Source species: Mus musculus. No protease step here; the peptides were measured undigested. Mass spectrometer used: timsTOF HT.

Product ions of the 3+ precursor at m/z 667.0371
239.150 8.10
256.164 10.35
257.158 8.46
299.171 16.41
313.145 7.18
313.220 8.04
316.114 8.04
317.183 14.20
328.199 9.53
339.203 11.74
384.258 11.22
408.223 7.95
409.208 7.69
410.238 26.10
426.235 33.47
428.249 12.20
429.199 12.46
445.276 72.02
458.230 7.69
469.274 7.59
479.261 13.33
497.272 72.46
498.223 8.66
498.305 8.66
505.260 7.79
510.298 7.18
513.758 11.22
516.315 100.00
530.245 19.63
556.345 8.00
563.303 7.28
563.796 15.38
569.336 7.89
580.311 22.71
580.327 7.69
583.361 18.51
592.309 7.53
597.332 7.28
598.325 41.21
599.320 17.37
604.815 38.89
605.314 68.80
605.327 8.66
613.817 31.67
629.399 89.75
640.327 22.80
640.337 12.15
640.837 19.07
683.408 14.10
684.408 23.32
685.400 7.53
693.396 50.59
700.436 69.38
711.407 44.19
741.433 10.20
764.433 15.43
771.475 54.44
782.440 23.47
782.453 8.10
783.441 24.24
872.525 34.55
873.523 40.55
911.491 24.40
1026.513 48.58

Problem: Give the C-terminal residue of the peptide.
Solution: L/I (leucine or isoleucine).

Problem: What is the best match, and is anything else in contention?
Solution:
1) SPQLATLADEVSASLAKQGL: good

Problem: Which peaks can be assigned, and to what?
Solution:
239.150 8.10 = n/a
256.164 10.35 = n/a
257.158 8.46 = n/a
299.171 16.41 = y3-H2O
313.145 7.18 = n/a
313.220 8.04 = n/a
316.114 8.04 = int. ADE
317.183 14.20 = y3
328.199 9.53 = int. AKQ
339.203 11.74 = int. PQL
384.258 11.22 = n/a
408.223 7.95 = b4-H2O
409.208 7.69 = b4-NH3
410.238 26.10 = int. PQLA
426.235 33.47 = b4
428.249 12.20 = y4-NH3
429.199 12.46 = int. LADE
445.276 72.02 = y4
458.230 7.69 = n/a
469.274 7.59 = a5
479.261 13.33 = b5-H2O
497.272 72.46 = b5
498.223 8.66 = n/a
498.305 8.66 = n/a
505.260 7.79 = n/a
510.298 7.18 = n/a
513.758 11.22 = n/a
516.315 100.00 = y5
530.245 19.63 = n/a
556.345 8.00 = n/a
563.303 7.28 = n/a
563.796 15.38 = n/a
569.336 7.89 = n/a
580.311 22.71 = b6-H2O
580.327 7.69 = n/a
583.361 18.51 = n/a
592.309 7.53 = n/a
597.332 7.28 = n/a
598.325 41.21 = b6
599.320 17.37 = n/a
604.815 38.89 = n/a
605.314 68.80 = n/a
605.327 8.66 = n/a
613.817 31.67 = n/a
629.399 89.75 = y6
640.327 22.80 = n/a
640.337 12.15 = n/a
640.837 19.07 = n/a
683.408 14.10 = a7
684.408 23.32 = n/a
685.400 7.53 = n/a
693.396 50.59 = b7-H2O
700.436 69.38 = n/a
711.407 44.19 = b7
741.433 10.20 = n/a
764.433 15.43 = b8-H2O
771.475 54.44 = n/a
782.440 23.47 = b8
782.453 8.10 = n/a
783.441 24.24 = n/a
872.525 34.55 = n/a
873.523 40.55 = n/a
911.491 24.40 = n/a
1026.513 48.58 = b10

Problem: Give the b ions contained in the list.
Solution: b4, b5, b6, b7, b8 and b10.

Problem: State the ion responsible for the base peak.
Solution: The annotation at m/z 516.315 is y5, which stands for the last 5 residues (AKQGL), charge 1+.

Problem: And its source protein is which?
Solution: Microtubule-associated protein tau (Mapt, P10637), residues 714 to 733.